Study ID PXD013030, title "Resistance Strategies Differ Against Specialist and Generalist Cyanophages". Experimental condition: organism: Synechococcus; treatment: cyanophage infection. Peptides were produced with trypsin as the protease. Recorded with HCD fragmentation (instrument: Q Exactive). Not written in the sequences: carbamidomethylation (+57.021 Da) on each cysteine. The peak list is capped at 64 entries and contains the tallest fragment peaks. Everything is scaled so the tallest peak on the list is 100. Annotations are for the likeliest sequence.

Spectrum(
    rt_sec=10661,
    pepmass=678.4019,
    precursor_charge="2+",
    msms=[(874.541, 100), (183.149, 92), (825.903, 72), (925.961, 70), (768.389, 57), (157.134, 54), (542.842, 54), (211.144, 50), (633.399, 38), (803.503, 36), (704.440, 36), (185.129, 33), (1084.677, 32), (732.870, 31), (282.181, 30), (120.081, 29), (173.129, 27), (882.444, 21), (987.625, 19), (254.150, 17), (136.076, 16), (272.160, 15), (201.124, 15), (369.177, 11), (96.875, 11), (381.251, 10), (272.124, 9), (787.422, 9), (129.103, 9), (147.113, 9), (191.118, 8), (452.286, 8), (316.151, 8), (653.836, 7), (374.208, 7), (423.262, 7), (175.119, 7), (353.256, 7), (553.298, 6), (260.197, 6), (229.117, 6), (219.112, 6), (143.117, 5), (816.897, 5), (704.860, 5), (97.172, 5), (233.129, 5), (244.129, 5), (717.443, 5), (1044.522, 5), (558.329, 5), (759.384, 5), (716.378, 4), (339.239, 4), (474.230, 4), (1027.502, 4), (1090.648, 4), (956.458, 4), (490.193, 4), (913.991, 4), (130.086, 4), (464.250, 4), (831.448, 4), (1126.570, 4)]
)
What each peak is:
y8: 874.54
y10^2: 542.84
y5: 633.40
y7: 803.50
y6: 704.44
y10: 1084.68
internal PIA: 282.18
y9: 987.63
Y immonium: 136.08
b4: 369.18
internal VPIA: 381.25
b3: 272.12
y1-18: 129.10
y1: 147.11
internal PIAVA: 452.29
internal PLY: 374.21
y3: 423.26
b6: 553.30
y2: 260.20
a3: 244.13
y1-17: 130.09
b5-18: 464.25
Sequence: GDVPIAVAPLYLK (99%)
Theoretical neutral mass: 1354.7860 Da
Error: +2.4 ppm
Explained intensity: 38%
Measured neutral mass: 1354.789 Da
Order not fixed by the main ion series: G1-V3, P9-L10